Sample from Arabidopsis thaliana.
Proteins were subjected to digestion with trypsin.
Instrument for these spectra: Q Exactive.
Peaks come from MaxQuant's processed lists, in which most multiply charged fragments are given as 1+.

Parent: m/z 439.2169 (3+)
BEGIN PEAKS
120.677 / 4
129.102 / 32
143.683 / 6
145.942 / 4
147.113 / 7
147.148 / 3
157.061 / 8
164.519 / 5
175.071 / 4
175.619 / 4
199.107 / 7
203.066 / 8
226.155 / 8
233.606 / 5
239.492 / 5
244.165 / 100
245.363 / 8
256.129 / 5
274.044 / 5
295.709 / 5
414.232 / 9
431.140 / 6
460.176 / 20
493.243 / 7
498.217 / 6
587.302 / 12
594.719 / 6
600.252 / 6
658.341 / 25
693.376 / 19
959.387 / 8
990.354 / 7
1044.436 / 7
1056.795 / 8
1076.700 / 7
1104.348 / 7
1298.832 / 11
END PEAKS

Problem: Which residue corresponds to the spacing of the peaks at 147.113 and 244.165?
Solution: Gap of 97.052 observed, consistent with residue mass 97.053 for proline (P).

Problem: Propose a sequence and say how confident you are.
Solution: SDKPTEADDIPK
Probability correct: 0.99

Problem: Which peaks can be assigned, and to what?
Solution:
147.113: y1
244.165: y2
587.302: y5
658.341: y6
493.243: y9++
203.066: b2
959.387: b9
129.102: y1-H2O
226.155: y2-H2O
256.129: b5-H2O++
175.071: a2
199.107: int. PT
431.140: int. EADD

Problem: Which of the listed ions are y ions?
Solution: y1, y2, y5, y6 and y9.

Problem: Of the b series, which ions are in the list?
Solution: b2 and b9.

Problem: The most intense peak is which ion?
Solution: The identity of the m/z 244.165 peak is y2: the last 2 residues (PK), charge 1+.